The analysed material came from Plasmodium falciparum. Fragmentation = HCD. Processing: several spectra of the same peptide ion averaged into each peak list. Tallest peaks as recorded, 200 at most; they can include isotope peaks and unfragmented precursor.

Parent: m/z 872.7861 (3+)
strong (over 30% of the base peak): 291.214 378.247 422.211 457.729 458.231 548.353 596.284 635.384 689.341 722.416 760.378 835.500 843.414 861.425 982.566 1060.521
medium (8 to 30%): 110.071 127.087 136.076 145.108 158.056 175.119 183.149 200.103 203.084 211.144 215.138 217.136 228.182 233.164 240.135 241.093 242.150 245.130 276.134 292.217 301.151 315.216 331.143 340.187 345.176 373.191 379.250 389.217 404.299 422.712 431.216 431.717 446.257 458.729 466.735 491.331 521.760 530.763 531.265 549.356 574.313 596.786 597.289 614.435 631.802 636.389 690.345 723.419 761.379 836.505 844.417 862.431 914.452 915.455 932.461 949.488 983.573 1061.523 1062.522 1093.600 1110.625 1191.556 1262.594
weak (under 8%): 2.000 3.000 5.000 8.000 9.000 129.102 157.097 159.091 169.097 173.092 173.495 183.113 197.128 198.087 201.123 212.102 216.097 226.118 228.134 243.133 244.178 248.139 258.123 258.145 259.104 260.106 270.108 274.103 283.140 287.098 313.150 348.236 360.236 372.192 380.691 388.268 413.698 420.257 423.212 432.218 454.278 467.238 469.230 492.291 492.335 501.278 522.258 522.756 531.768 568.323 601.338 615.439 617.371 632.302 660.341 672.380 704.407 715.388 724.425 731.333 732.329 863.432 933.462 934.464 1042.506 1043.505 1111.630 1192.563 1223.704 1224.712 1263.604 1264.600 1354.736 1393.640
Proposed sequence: (itraq4)-VAMQDATAQMAMLQFISSGLSK(itraq4)
Estimated probability: 99%
Close rivals: none close
PTMs: an iTRAQ 4-plex tag on the N-terminus and an iTRAQ 4-plex tag on K22
Intensity explained: 63%
Bonds covered: 21 of 21
Order taken from the database: none
Fragment assignments: 145.108 is tag ion, 173.092 is internal AT, 183.113 is internal IS-H2O, 200.103 is internal AQ, 201.123 is internal IS, 203.084 is internal AM, 217.136 is internal ML-CO, 240.135 is internal SGL-H2O, 242.150 is internal LQ, 244.178 is b1, 245.130 is internal ML, 248.139 is internal QF-CO, 258.145 is internal SGL, 260.106 is internal MQ, 276.134 is internal QF, 283.140 is internal TAQ-H2O, 291.214 is y1, 292.217 is y1 13C, 301.151 is internal TAQ, 315.216 is b2, 331.143 is internal AMQ, 345.176 is internal ISSG, 360.236 is y2-H2O, 372.192 is internal ATAQ, 373.191 is internal MLQ, 378.247 is y2, 379.250 is y2 13C, 389.217 is internal LQF, 446.257 is b3, 491.331 is y3, 492.335 is y3 13C, 548.353 is y4, 549.356 is y4 13C, 574.313 is b4, 617.371 is y5-H2O, 635.384 is y5, 636.389 is y5 13C, 689.341 is b5, 690.345 is b5 13C, 704.407 is y6-H2O, 722.416 is y6, 723.419 is y6 13C, 724.425 is y6 13C2, 760.378 is b6, 761.379 is b6 13C, 835.500 is y7, 836.505 is y7 13C, 843.414 is b7-H2O, 844.417 is b7-H2O 13C, 861.425 is b7, 862.431 is b7 13C, 863.432 is b7 13C2, 914.452 is b8-H2O, 915.455 is b8-H2O 13C, 932.461 is b8, 933.462 is b8 13C, 934.464 is b8 13C2, 982.566 is y8, 983.573 is y8 13C, 1042.506 is b9-H2O, 1043.505 is b9-H2O 13C, 1060.521 is b9, 1061.523 is b9 13C, 1062.522 is b9 13C2, 1093.600 is y9-NH3, 1110.625 is y9, 1111.630 is y9 13C, 1191.556 is b10, 1192.563 is b10 13C, 1223.704 is y10, 1224.712 is y10 13C, 1262.594 is b11, 1263.604 is b11 13C, 1264.600 is b11 13C2, 1393.640 is b12